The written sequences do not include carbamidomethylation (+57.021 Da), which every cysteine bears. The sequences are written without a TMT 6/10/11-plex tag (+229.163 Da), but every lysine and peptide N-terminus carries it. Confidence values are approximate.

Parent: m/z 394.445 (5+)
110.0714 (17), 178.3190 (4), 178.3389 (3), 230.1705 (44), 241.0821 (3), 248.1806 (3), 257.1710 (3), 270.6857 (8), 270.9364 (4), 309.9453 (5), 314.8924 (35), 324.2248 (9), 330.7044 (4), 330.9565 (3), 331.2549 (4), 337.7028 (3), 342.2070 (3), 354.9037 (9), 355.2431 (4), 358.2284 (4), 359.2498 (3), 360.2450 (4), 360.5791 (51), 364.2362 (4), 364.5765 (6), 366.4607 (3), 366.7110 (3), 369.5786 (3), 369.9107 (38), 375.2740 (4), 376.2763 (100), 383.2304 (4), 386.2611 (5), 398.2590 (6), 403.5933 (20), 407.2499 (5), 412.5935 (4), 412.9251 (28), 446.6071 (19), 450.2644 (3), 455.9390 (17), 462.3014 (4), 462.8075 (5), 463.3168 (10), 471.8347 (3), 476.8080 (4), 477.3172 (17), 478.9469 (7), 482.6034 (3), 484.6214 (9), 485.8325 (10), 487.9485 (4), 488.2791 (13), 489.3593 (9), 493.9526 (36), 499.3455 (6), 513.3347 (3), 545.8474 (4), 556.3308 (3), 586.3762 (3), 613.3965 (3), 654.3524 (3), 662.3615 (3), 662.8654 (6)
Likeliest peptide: RLNKHEENLK (confidence 0.99)
Calculated monoisotopic mass: 1967.1885 Da | Bond coverage: 7 of 9 | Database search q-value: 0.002 | Order not shown by the fragments: R1-N3
Assigned peaks:
110.0714 17 imm(H)
178.3190 4 unassigned
178.3389 3 unassigned
230.1705 44 cleaved tag
241.0821 3 unassigned
248.1806 3 unassigned
257.1710 3 unassigned
270.6857 8 unassigned
270.9364 4 unassigned
309.9453 5 unassigned
314.8924 35 unassigned
324.2248 9 b4³⁺
330.7044 4 unassigned
330.9565 3 unassigned
331.2549 4 unassigned
337.7028 3 unassigned
342.2070 3 unassigned
354.9037 9 unassigned
355.2431 4 unassigned
358.2284 4 unassigned
359.2498 3 y1-NH3
360.2450 4 unassigned
360.5791 51 unassigned
364.2362 4 unassigned
364.5765 6 unassigned
366.4607 3 unassigned
366.7110 3 unassigned
369.5786 3 unassigned
369.9107 38 b5³⁺
375.2740 4 unassigned
376.2763 100 y1
383.2304 4 unassigned
386.2611 5 unassigned
398.2590 6 unassigned
403.5933 20 unassigned
407.2499 5 unassigned
412.5935 4 unassigned
412.9251 28 b6³⁺
446.6071 19 unassigned
450.2644 3 unassigned
455.9390 17 b7³⁺
462.3014 4 unassigned
462.8075 5 unassigned
463.3168 10 unassigned
471.8347 3 unassigned
476.8080 4 unassigned
477.3172 17 b4-NH3²⁺
478.9469 7 unassigned
482.6034 3 unassigned
484.6214 9 unassigned
485.8325 10 b4²⁺
487.9485 4 unassigned
488.2791 13 unassigned
489.3593 9 y2
493.9526 36 b8³⁺
499.3455 6 unassigned
513.3347 3 unassigned
545.8474 4 b5-NH3²⁺
556.3308 3 unassigned
586.3762 3 y3-NH3
613.3965 3 b3
654.3524 3 unassigned
662.3615 3 unassigned
662.8654 6 unassigned

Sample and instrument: The sample was taken from Homo sapiens. Sample conditions: material: cultured cells. Cleaved with trypsin. MS instrument: Orbitrap Fusion Lumos | fragmentation: HCD.